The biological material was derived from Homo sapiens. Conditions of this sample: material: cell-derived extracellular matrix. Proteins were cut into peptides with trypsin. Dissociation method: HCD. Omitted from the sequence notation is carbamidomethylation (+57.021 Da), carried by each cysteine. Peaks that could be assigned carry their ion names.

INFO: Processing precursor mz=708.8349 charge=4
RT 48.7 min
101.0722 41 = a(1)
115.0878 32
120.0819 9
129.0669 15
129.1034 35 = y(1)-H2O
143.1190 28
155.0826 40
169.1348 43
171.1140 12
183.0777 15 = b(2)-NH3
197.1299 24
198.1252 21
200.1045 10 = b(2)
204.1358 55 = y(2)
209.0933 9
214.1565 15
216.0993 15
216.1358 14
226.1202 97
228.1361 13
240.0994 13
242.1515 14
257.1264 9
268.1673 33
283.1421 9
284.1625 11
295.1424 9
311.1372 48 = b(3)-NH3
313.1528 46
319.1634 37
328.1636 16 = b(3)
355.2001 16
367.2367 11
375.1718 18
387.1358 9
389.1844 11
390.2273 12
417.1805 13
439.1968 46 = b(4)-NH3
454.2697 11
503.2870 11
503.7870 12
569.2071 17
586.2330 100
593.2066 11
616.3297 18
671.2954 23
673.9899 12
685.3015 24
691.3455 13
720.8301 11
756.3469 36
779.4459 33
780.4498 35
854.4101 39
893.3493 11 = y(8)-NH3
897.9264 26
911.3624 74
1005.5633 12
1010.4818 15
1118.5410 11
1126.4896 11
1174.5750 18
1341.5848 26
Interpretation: QAQQMVQPQSPVAVSQSKPGCYDNGK (prob. 55%)
Neutral mass: 2831.310 Da